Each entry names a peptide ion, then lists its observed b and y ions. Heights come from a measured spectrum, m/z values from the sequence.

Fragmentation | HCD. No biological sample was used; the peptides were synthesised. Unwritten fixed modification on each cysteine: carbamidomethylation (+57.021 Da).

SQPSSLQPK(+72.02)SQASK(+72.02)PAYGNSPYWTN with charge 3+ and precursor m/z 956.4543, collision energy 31
- 133.061[62%] = y1
- 216.098[51%] = b2
- 234.108[100%] = y2
- 313.151[3%] = b3
- 400.183[7%] = b4
- 420.188[25%] = y3
- 487.215[1%] = b5
- 513.267[80%] = b9²⁺
- 600.299[16%] = b6
- 680.304[30%] = y5
- 728.357[32%] = b7
- 767.336[9%] = y6
- 778.854[1%] = y13²⁺
- 799.905[2%] = b14²⁺
- 825.410[3%] = b8
- 878.402[2%] = y15²⁺
- 938.400[2%] = y8
- 1025.526[10%] = b9
- 1051.013[1%] = b19²⁺
- 1070.503[2%] = y18²⁺
- 1101.464[1%] = y9
- 1112.558[7%] = b10
- 1191.074[3%] = y20²⁺
- 1269.553[27%] = y11
- 1311.654[8%] = b12
- 1398.686[3%] = b13
- 1469.670[2%] = y12
- 1556.702[1%] = y13
- 1598.802[4%] = b14
- 1842.829[2%] = y16

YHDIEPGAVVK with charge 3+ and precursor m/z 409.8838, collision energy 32
- 147.113[43%] = y1
- 173.128[6%] = y3²⁺
- 208.647[1%] = y4²⁺
- 246.181[23%] = y2
- 285.684[56%] = y6²⁺
- 301.130[41%] = b2
- 329.645[2%] = b5²⁺
- 345.250[6%] = y3
- 378.172[2%] = b6²⁺
- 416.156[87%] = b3
- 416.287[8%] = y4
- 442.201[1%] = b8²⁺
- 473.308[41%] = y5
- 529.241[43%] = b4
- 532.790[3%] = y10²⁺
- 570.361[100%] = y6
- 658.283[36%] = b5
- 699.404[1%] = y7
- 812.357[2%] = b7
- 883.394[1%] = b8
- 927.515[1%] = y9

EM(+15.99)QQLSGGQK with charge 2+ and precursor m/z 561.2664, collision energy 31
- 147.113[19%] = y1
- 275.171[8%] = y2
- 277.085[19%] = b2
- 295.169[5%] = y6²⁺
- 332.193[21%] = y3
- 359.198[6%] = y7²⁺
- 389.214[34%] = y4
- 405.144[5%] = b3
- 476.246[97%] = y5
- 496.745[8%] = y9²⁺
- 533.202[2%] = b4
- 589.330[100%] = y6
- 646.286[6%] = b5
- 717.389[31%] = y7
- 845.448[48%] = y8

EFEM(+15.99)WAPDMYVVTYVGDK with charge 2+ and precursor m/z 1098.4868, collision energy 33
- 147.113[26%] = y1
- 277.118[19%] = b2
- 319.161[42%] = y3
- 406.161[23%] = b3
- 418.230[25%] = y4
- 553.196[9%] = b4
- 581.293[29%] = y5
- 682.341[56%] = y6
- 781.409[36%] = y7
- 810.313[5%] = b6
- 880.477[15%] = y8
- 1043.541[8%] = y9
- 1174.581[12%] = y10
- 1289.608[13%] = y11
- 1386.661[100%] = y12
- 1457.698[28%] = y13
- 1643.777[9%] = y14

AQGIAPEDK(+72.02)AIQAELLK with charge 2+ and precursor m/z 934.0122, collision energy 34
- 147.113[18%] = y1
- 200.103[68%] = b2
- 257.124[100%] = b3
- 260.197[15%] = y2
- 370.208[17%] = b4
- 373.281[13%] = y3
- 441.246[7%] = b5
- 502.324[8%] = y4
- 573.361[17%] = y5
- 701.419[28%] = y6
- 713.893[26%] = y12²⁺
- 749.412[6%] = y13²⁺
- 814.503[24%] = y7
- 885.540[16%] = y8
- 1085.656[12%] = y9
- 1200.683[16%] = y10
- 1329.726[12%] = y11
- 1426.779[87%] = y12
- 1494.743[4%] = b14
- 1497.816[36%] = y13
- 1667.921[6%] = y15

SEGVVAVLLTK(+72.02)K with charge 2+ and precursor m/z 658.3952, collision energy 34
- 147.113[14%] = y1
- 217.082[65%] = b2
- 274.103[94%] = b3
- 347.229[31%] = y2
- 373.172[38%] = b4
- 448.277[43%] = y3
- 472.240[8%] = b5
- 543.277[7%] = b6
- 561.361[40%] = y4
- 674.445[50%] = y5
- 773.513[38%] = y6
- 844.550[80%] = y7
- 943.619[100%] = y8
- 1042.687[8%] = y9
- 1099.708[29%] = y10

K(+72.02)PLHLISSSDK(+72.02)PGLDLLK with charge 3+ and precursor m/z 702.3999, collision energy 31
- 147.113[17%] = y1
- 187.144[8%] = y3²⁺
- 260.197[8%] = y2
- 331.205[6%] = b5²⁺
- 373.281[7%] = y3
- 378.237[42%] = y7²⁺
- 387.747[4%] = b6²⁺
- 411.260[9%] = b3
- 431.263[8%] = b7²⁺
- 474.779[1%] = b8²⁺
- 478.295[4%] = y8²⁺
- 488.308[12%] = y4
- 518.295[1%] = b9²⁺
- 548.319[11%] = b4
- 575.809[3%] = b10²⁺
- 579.324[1%] = y10²⁺
- 601.392[3%] = y5
- 658.413[24%] = y6
- 661.403[17%] = b5
- 666.356[1%] = y12²⁺
- 675.867[1%] = b11²⁺
- 724.393[3%] = b12²⁺
- 755.466[100%] = y7
- 774.487[13%] = b6
- 847.970[1%] = y15²⁺
- 861.519[5%] = b7
- 904.512[1%] = y16²⁺
- 923.501[3%] = b16²⁺
- 948.551[5%] = b8
- 955.582[4%] = y8
- 1035.583[4%] = b9
- 1070.609[4%] = y9
- 1150.610[24%] = b10
- 1244.673[3%] = y11
- 1331.705[6%] = y12
- 1350.726[7%] = b11
- 1444.789[1%] = y13

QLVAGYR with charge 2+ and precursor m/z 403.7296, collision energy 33
- 175.119[25%] = y1
- 233.624[1%] = y4²⁺
- 242.150[20%] = b2
- 283.158[1%] = y5²⁺
- 338.182[32%] = y2
- 341.218[1%] = b3
- 466.241[26%] = y4
- 565.309[100%] = y5

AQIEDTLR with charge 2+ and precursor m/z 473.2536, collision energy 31
- 175.119[28%] = y1
- 200.103[73%] = b2
- 288.203[13%] = y2
- 313.187[5%] = b3
- 317.164[1%] = y5²⁺
- 373.706[2%] = y6²⁺
- 389.251[21%] = y3
- 442.230[3%] = b4
- 504.278[21%] = y4
- 633.320[48%] = y5
- 746.404[100%] = y6
- 874.463[1%] = y7

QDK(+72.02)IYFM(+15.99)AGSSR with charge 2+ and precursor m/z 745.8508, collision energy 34
- 175.119[33%] = y1
- 244.093[23%] = b2
- 262.151[7%] = y2
- 349.183[6%] = y3
- 386.176[2%] = y7²⁺
- 406.204[25%] = y4
- 444.209[72%] = b3
- 477.242[31%] = y5
- 543.252[4%] = b8²⁺
- 557.293[6%] = b4
- 624.277[26%] = y6
- 720.356[1%] = b5
- 771.345[54%] = y7
- 934.409[100%] = y8
- 1047.493[32%] = y9
- 1247.609[10%] = y10
- 1362.636[6%] = y11